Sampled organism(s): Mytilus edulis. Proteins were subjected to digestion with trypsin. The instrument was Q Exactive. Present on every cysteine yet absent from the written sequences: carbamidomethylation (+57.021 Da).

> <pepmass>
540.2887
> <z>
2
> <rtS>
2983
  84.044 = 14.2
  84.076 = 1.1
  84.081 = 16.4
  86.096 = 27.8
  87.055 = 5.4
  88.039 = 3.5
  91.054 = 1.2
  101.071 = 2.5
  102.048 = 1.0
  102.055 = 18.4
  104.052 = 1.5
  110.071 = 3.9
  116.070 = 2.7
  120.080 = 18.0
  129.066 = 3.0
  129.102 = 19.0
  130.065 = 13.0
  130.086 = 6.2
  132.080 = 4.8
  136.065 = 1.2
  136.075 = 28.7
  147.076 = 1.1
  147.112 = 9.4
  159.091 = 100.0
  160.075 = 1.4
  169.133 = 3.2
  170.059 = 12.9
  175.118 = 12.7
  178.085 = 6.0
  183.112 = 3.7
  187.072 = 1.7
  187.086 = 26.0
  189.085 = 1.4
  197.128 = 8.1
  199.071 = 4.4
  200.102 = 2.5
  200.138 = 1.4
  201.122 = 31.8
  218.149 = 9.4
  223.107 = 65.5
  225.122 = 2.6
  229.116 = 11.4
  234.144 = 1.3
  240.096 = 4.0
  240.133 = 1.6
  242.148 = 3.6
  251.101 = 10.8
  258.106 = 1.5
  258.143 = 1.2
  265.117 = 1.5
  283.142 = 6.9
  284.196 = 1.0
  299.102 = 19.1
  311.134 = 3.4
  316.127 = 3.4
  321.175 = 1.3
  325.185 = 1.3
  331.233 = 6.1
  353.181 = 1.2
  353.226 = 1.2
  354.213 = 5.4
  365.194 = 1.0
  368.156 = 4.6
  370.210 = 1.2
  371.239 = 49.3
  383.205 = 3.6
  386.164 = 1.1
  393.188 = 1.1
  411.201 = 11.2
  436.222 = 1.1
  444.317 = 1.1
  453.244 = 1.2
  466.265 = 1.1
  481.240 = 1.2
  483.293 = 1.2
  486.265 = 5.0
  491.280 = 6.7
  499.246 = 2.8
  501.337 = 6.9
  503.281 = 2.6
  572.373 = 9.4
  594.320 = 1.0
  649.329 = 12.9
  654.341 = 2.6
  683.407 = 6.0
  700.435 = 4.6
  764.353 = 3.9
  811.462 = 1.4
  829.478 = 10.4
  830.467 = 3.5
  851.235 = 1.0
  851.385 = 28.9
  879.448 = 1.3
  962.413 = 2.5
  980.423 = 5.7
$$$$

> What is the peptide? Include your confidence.
SYEQAGLIAK
Estimated probability: 99%

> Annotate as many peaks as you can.
y1 +K (147.112); y2 +A (218.149); y3 +I (331.233); y4 +L (444.317); y5 +G (501.337); y6 +A (572.373); y7 +Q (700.435); y8 +E (829.478); b2 +SY (251.101); y1-H2O (129.102); y1-NH3 (130.086); y2-H2O (200.138); y2-NH3 (201.122); y7-NH3 (683.407); y8-H2O (811.462); a2 (223.107); int AGL (242.148); int GLI (284.196); int QAGL (370.210); int EQAG (386.164); immonium E-H2O (84.044); immonium K-NH3 (84.081); immonium L/I (86.096); immonium Q (101.071); immonium E (102.055); immonium Y (136.075)

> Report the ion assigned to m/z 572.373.
m/z 572.373: y6, the last 6 residues (AGLIAK), charge 1+.

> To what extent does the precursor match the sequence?
Calculated m/z: 540.2902; error: -2.8 ppm.